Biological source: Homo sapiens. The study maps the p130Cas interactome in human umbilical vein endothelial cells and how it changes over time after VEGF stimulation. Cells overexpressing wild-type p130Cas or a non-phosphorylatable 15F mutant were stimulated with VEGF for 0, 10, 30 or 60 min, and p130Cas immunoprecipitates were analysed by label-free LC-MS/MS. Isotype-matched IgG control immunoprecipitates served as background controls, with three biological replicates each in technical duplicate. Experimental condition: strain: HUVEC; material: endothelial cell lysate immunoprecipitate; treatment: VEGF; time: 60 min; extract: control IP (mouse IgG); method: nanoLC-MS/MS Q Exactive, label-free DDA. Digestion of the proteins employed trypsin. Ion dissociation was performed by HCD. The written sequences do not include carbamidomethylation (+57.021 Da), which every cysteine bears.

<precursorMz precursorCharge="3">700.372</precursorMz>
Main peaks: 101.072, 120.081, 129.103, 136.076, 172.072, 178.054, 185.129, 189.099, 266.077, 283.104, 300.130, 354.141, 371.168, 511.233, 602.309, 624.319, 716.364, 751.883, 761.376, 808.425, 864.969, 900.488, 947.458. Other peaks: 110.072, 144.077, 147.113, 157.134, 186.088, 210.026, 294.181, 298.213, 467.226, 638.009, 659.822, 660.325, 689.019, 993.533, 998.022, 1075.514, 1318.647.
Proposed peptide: NGQALLALDKQWHLGCFK
Conf.: 99%
Lower-ranked matches: none in contention
Mods: only the fixed ones; Molecular formula: C95H147N27O25S; Cleavages seen: 15 of 17; Protein: Actin-binding LIM protein 1 (ABLIM1, O14639); Location: 235-252; Neutral mass: 2098.094 Da
Peak assignments: 101.07 immonium Q; 110.07 immonium H; 120.08 immonium F; 129.10 y1-H2O; 144.08 a2; 147.11 y1; 157.13 internal-AL-CO; 172.07 b2; 185.13 internal-AL; 186.09 internal-GQ; 283.10 b3-NH3; 294.18 y2; 298.21 internal-ALL; 300.13 b3; 354.14 b4-NH3; 371.17 b4; 467.23 b5-NH3; 511.23 y4; 602.31 y9++; 624.32 y5; 659.82 y10++; 660.33 y10++ isotope; 716.36 y11++; 751.88 y12++; 761.38 y6; 808.43 y13++; 864.97 y14++; 900.49 y15++; 947.46 y7; 1075.51 y8; 1318.65 y10